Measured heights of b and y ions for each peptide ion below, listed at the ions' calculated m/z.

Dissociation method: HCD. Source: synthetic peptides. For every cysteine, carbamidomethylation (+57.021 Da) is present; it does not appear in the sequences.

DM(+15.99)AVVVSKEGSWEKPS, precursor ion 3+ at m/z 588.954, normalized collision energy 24
106.050 3 y1
203.103 19 y2
263.070 40 b2
323.663 1 y5 2+
331.198 4 y3
334.107 33 b3
367.179 1 y6 2+
433.175 24 b4
460.240 3 y4
488.244 2 b9 2+
516.755 1 b10 2+
524.259 5 y9 2+
532.244 9 b5
560.271 3 b11 2+
567.775 20 y10 2+
617.309 39 y11 2+
631.312 4 b6
646.320 3 y5
666.843 100 y12 2+
716.378 43 y13 2+
718.344 1 b7
733.352 2 y6
751.896 83 y14 2+
790.373 5 y7
830.406 3 b15 2+
919.416 3 y8
1047.510 1 y9
1134.543 2 y10

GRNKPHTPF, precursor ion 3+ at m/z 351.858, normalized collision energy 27
166.086 14 y1
214.130 3 b2
263.139 36 y2
328.173 7 b3
345.693 53 b6 2+
364.187 4 y3
396.217 100 b7 2+
444.744 11 b8 2+
456.268 6 b4
553.320 3 b5
598.298 2 y5
690.379 2 b6

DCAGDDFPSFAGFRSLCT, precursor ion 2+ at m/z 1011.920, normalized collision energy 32
276.065 22 b2
280.096 11 y2
347.102 9 b3
393.180 1 y3
404.123 9 b4
519.150 9 b5
621.800 5 y11 2+
634.177 8 b6
636.313 8 y5
695.335 1 y12 2+
781.246 8 b7
783.382 4 y6
840.403 25 y7
911.440 23 y8
965.331 1 b9
1058.509 8 y9
1112.399 1 b10
1145.541 11 y10
1242.594 100 y11
1389.662 13 y12
1504.689 6 y13
1543.627 1 b14
1619.716 2 y14
1630.659 1 b15
1676.737 3 y15
1743.743 1 b16
1747.774 1 y16

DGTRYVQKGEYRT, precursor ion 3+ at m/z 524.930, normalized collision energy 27
120.066 3 y1
173.056 4 b2
274.103 1 b3
276.167 2 y2
297.138 4 b5 2+
313.151 3 y5 2+
346.672 9 b6 2+
377.198 29 y6 2+
410.701 10 b7 2+
430.204 6 b4
439.230 31 y3
441.227 7 y7 2+
474.749 7 b8 2+
490.762 3 y8 2+
503.259 10 b9 2+
567.781 10 b10 2+
568.273 17 y4
572.293 2 y9 2+
593.268 11 b5
625.294 100 y5
650.344 2 y10 2+
692.336 34 b6
700.868 3 y11 2+
729.378 1 y12 2+
753.389 25 y6
820.395 36 b7
881.448 5 y7
948.490 2 b8

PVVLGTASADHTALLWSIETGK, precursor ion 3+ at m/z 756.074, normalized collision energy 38
147.113 17 y1
197.128 100 b2
204.134 21 y2
296.197 37 b3
305.182 30 y3
409.281 5 b4
434.225 14 y4
547.309 7 y5
575.299 3 b12 2+
610.817 2 b13 2+
634.341 15 y6
667.359 2 b14 2+
678.370 2 y12 2+
820.420 10 y7
911.483 3 b10
929.471 3 y18 2+
933.504 6 y8
986.013 2 y19 2+
1035.547 3 y20 2+
1046.588 3 y9
1117.625 4 y10
1218.673 4 y11
1355.732 2 y12

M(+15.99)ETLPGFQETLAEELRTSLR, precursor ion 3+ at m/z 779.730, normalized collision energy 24
175.119 1 y1
277.085 16 b2
373.238 1 y6 2+
378.133 15 b3
491.217 7 b4
537.799 1 y9 2+
588.270 1 b5
709.386 1 y12 2+
773.415 2 y13 2+
846.949 1 y14 2+
875.460 5 y15 2+
923.987 100 y16 2+
980.529 10 y17 2+
1031.052 14 y18 2+
1095.574 2 y19 2+